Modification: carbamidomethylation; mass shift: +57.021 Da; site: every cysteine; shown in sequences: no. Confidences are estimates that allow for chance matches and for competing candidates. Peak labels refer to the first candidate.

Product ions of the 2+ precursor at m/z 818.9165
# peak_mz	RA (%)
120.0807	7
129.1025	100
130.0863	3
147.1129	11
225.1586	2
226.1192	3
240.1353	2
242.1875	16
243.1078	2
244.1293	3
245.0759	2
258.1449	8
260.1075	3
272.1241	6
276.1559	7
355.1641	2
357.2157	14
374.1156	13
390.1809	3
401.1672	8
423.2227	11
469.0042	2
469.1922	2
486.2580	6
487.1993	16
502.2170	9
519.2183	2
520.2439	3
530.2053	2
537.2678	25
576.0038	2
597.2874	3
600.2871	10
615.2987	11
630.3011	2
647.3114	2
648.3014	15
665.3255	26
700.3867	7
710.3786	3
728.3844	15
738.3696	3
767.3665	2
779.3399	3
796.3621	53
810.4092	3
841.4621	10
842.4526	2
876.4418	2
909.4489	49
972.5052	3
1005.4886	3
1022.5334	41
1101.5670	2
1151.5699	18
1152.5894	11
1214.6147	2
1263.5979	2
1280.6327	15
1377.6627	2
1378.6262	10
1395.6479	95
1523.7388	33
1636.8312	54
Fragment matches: y1-H2O 129.10 | y11 1395.65 | p 1636.83 | y6 796.36 | y7 909.45 | y8 1022.53 | y12 1523.74 | y5 665.33 | y4 537.27 | y9 1151.57 | b2 242.19 | b6 728.38 | y10 1280.63 | y5-NH3 648.30 | b3 357.22 | b5 615.30 | y1 147.11 | y3 423.22 | b7 841.46 | y11-NH3 1378.63 | int(KDEE) 502.22 | y2-H2O 258.14 | a6 700.39 | immonium F 120.08 | y2 276.16 | b4 486.26 | y1-NH3 130.09 | int(MQ) 260.11 | int(KD) 244.13 | b6-H2O 710.38 | y6-NH3 779.34 | p-NH3^2 810.41 | b8 972.51 | y4-NH3 520.24 | b5-H2O 597.29 | int(DE) 245.08 | b10 1214.61 | y10-NH3 1263.60 | y5-H2O 647.31 | int(QN) 243.11 | int(QNFE) 519.22 | b2-NH3 225.16
Matches:
#1 LKDEELLMQNFEK | firm, 99%
Modifications: none
Precursor mass error: +0.4 ppm
Share of listed intensity explained: 88%
Bonds covered: 12 of 12
Observed mass: 1635.818 Da

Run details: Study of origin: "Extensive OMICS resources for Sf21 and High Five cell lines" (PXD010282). Species in the dataset: Spodoptera frugiperda and Trichoplusia ni. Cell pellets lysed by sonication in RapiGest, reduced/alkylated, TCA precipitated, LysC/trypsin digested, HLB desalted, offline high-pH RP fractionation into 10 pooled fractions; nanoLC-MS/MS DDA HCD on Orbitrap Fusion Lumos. The enzyme used for digestion was trypsin. Fragments with a clear isotope pattern were recalculated as singly charged ions.